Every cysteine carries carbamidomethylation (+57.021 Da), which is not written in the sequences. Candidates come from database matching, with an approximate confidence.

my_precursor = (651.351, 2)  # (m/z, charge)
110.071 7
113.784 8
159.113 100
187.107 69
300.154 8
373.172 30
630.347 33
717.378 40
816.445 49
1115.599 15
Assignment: SVADIVSPDSLAK
Estimated confidence: high, 90%
Monoisotopic mass: 1300.6874 Da; Cleavages seen: 5 of 12; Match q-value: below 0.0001; Neutral mass: 1300.687 Da
Peak labels:
y6 630.347
y7 717.378
y8 816.445
y11 1115.599
b2 187.107
b4 373.172
a2 159.113
int(ADI) 300.154

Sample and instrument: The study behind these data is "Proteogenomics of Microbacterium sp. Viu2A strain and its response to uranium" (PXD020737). The sample originates from Microbacterium sp. Experimental condition: strain: Viu2A. The sample was digested using trypsin. Instrument of acquisition: Q Exactive HF.